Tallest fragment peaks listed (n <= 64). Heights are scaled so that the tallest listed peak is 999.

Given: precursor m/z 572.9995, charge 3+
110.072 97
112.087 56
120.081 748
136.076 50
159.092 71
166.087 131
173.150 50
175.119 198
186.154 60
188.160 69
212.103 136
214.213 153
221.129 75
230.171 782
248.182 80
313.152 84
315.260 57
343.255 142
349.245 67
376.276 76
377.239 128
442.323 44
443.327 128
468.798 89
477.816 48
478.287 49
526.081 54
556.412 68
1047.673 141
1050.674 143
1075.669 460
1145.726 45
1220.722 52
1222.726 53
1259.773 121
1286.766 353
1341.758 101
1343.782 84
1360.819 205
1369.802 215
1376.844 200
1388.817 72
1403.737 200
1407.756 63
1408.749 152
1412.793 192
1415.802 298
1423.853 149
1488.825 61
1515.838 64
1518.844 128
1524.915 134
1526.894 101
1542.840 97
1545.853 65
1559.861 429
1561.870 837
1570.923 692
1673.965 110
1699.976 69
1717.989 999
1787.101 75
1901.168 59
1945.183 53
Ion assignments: 166.087 -> y1 +F; 313.152 -> y2 +F; 377.239 -> b1 +(+229.16)-F; 478.287 -> b2 +T; 468.798 -> b4(2+) +TK(+229.16); 1075.669 -> b5-NH3; 1286.766 -> b7-NH3; 349.245 -> a1; 112.087 -> imm(R-NH3); 120.081 -> imm(F); 230.171 -> cleaved tag
Shortlist:
1. (+229.16)-FTTK(+229.16)RPNTFF - 99%
Mods: a TMT 6/10/11-plex tag on the N-terminus and a TMT 6/10/11-plex tag on K4 | Molecular formula: C76[13C]8H127N17[15N]2O19 | Precursor mass error: +0.1 ppm | Intensity explained: 27% | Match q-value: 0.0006 | Protein match: Large ribosomal subunit protein eL20 (RPL18A, Q02543) | Protein positions: 167-176 | Observed mass: 1715.977 Da

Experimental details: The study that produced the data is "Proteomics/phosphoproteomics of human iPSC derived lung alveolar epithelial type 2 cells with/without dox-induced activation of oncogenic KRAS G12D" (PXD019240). The biological source of the sample is Homo sapiens. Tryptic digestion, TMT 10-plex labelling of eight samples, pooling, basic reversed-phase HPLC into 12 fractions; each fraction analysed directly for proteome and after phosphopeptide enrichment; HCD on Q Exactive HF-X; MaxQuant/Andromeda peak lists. Sample conditions: strain: iPSC line with NKX2-1 GFP and SFTPC tdTomato reporters; material: iPSC-derived alveolar epithelial type 2 cells; genotype: doxycycline-inducible KRAS G12D in AAVS1; extract: whole proteome; tmt mix: doxycycline vs vehicle. The digest was prepared with trypsin. The instrument was Q Exactive HF-X. The software merged each recognised isotope cluster into one peak at charge 1.